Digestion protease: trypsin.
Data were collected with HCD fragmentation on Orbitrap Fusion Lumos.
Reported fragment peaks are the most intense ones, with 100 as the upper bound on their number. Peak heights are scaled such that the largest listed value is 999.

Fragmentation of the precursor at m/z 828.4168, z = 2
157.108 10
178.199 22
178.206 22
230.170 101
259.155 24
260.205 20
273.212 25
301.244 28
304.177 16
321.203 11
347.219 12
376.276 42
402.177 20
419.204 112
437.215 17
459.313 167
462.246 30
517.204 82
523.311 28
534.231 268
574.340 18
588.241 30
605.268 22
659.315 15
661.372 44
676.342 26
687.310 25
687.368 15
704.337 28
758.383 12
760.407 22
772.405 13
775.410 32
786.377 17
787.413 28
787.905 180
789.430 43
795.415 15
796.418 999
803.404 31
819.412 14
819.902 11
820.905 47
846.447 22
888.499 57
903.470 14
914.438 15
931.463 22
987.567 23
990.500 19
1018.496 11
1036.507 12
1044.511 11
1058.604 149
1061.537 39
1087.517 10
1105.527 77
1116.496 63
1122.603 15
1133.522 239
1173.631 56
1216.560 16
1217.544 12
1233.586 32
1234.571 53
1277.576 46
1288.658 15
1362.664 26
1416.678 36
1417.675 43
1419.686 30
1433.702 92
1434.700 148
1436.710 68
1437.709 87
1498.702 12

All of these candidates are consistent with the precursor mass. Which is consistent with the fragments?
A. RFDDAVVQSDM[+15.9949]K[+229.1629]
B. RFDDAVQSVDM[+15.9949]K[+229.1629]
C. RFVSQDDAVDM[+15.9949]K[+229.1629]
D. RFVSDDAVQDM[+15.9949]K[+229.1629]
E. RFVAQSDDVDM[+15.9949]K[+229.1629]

Choose A, RFDDAVVQSDM[+15.9949]K[+229.1629]. For the b and y ions, the match counts are 12 for A, 10 for B, 6 for C, 5 for D and 5 for E.

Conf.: 99%
Matched peaks:
* 796.42 = precursor-CH4SO^2
* 534.23 = b4
* 1133.52 = b10
* 459.31 = y2-CH4SO
* 1058.60 = y8-CH4SO
* 419.20 = b3
* 230.17 = tag ion
* 517.20 = b4-NH3
* 1105.53 = a10
* 1116.50 = b10-NH3
* 888.50 = y6-CH4SO
* 1173.63 = y9-CH4SO
* 661.37 = y4-CH4SO
* 789.43 = y5-CH4SO
* 376.28 = y1
* 775.41 = a7
* 803.40 = b7
* 588.24 = b5-NH3
* 523.31 = y2
* 704.34 = b6
* 676.34 = a6
* 687.31 = b6-NH3
* 987.57 = y7-CH4SO
* 931.46 = b8
* 605.27 = b5
* 402.18 = b3-NH3
* 990.50 = a9
* 574.34 = y3-CH4SO
* 786.38 = b7-NH3
* 304.18 = b2
* 1216.56 = b11-CH4SO
* 1288.66 = y10-CH4SO
* 1122.60 = y8
* 914.44 = b8-NH3
* 819.41 = precursor-H2O^2
* 903.47 = a8
* 1018.50 = b9
* 819.90 = precursor-NH3^2